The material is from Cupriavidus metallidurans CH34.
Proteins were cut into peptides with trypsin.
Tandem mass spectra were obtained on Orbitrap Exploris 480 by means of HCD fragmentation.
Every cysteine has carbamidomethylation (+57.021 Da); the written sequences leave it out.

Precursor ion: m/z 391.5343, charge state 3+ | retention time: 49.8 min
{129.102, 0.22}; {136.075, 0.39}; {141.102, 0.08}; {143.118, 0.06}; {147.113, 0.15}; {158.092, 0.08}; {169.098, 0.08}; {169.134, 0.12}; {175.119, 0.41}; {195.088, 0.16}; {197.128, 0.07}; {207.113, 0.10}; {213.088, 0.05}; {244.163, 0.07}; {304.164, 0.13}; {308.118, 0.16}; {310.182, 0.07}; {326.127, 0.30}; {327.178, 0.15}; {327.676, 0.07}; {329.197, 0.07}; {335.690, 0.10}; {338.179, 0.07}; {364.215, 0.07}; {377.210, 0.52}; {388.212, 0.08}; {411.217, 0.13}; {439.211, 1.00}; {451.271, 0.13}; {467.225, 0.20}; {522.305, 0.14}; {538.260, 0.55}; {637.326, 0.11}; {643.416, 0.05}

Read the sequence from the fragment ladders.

Precursor (3+) at m/z 391.5343: neutral mass 1171.581 Da.

From a start of water plus a proton (19.018), the y ions read from the C-terminal end:
y1 175.119: +156.101 = R
y2 304.164: +129.045 = E
y3 467.225: +163.061 = Y
y4 538.260: +71.035 = A
y5 637.326: +99.066 = V
Difference between MH+ and the last y ion: 535.26 = a gap of unknown composition

The b series is read from the N-terminus and starts from a proton (1.007):
b2 195.088: +194.081 = maybe G + H; order not shown
b3 326.127: +131.039 = M
b4 439.211: +113.084 = L/I

From b 439.211, y 637.326 and the neutral mass: 97.06 = P

Putting the steps together: {194.081}MLPVAYER. This is not a full sequence. L stands for leucine or isoleucine, which have the same mass.

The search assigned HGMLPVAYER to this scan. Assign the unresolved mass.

194.081: HG, 194.080 by calculation
Calculated mass 1171.581 Da; observed 1171.581 Da.

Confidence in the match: 99%
Assigned peaks: 136.08 (immonium Y) | 158.09 (y1-17) | 169.13 (internal PV-28) | 175.12 (y1) | 195.09 (b2) | 197.13 (internal PV) | 304.16 (y2) | 308.12 (b3-18) | 326.13 (b3) | 411.22 (a4) | 439.21 (b4) | 467.23 (y3) | 538.26 (y4) | 637.33 (y5)